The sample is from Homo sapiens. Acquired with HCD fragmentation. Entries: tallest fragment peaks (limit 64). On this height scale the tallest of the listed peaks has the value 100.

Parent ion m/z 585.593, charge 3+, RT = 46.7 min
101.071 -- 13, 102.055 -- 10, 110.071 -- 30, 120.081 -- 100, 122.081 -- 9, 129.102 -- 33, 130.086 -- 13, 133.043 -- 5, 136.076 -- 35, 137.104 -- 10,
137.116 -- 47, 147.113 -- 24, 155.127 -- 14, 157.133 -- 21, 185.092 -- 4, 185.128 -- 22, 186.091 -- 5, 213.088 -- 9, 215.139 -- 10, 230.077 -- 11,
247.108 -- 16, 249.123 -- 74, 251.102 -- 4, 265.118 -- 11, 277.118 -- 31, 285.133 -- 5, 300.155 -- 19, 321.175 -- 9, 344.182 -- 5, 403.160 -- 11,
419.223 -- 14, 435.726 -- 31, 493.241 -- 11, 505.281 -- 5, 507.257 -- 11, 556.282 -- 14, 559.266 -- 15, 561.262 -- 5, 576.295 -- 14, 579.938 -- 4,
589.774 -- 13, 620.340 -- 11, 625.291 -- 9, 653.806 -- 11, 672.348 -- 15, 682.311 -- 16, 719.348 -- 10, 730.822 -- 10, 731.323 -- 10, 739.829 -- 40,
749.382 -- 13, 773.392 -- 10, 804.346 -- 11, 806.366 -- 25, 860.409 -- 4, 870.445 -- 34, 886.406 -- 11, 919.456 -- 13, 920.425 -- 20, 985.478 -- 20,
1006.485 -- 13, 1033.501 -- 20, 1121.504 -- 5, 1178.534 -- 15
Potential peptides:
1) FEDGGAGDSLSYHSGQK - 99%
Modified residues: none
Chemical formula: C74H107N21O29
Matched intensity: 56%
Precursor neutral mass: 1753.757 Da
Assigned peaks: 101.071 immonium Q; 102.055 immonium E; 110.071 immonium H; 120.081 immonium F; 129.102 y1-H2O; 130.086 y1-NH3; 136.076 immonium Y; 147.113 y1; 230.077 internal DGG; 249.123 a2; 251.102 internal SY; 277.118 b2; 419.223 y4; 556.282 y5; 561.262 y10²⁺; 589.774 y11²⁺; 625.291 y12²⁺; 653.806 y13²⁺; 682.311 y14²⁺; 719.348 y6; 730.822 y15-H2O²⁺; 731.323 y15-NH3²⁺; 739.829 y15²⁺; 804.346 y16²⁺; 806.366 y7; 919.456 y8; 1006.485 y9; 1121.504 y10; 1178.534 y11